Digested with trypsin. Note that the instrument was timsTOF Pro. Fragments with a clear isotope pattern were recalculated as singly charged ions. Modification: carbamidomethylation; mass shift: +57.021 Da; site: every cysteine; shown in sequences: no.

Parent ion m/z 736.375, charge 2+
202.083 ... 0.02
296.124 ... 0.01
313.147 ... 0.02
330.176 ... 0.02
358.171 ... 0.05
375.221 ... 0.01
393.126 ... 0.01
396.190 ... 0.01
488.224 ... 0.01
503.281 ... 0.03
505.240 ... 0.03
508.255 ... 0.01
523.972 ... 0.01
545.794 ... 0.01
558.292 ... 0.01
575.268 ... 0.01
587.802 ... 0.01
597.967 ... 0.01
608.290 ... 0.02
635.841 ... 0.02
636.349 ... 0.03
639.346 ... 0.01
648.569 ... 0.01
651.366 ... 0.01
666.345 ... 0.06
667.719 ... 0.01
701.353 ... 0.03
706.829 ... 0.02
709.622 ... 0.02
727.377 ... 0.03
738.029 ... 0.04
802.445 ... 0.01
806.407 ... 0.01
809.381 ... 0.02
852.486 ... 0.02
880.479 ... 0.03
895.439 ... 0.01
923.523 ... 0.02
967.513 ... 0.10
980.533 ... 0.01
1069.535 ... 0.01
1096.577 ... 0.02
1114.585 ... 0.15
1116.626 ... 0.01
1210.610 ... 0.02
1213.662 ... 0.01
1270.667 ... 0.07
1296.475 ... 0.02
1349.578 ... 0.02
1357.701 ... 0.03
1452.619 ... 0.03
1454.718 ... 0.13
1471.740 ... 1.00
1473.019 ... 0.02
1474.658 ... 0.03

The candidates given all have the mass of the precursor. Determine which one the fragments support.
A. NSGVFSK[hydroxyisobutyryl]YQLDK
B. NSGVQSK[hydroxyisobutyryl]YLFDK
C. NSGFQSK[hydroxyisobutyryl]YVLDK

A
Looking at matched b and y ions, we get 15 for A, 8 for B and 7 for C.

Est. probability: 0.90
Assignments:
1471.740	prec
1114.585	y8
967.513	y7
1270.667	y10
666.345	y5
358.171	b4
505.240	b5
503.281	y4
727.377	prec-18(2+)
1357.701	y11
880.479	y6
1096.577	y8-18
635.841	y10(2+)
202.083	b2
330.176	a4
1210.610	b10
375.221	y3
488.224	b5-17
806.407	b7
1213.662	y9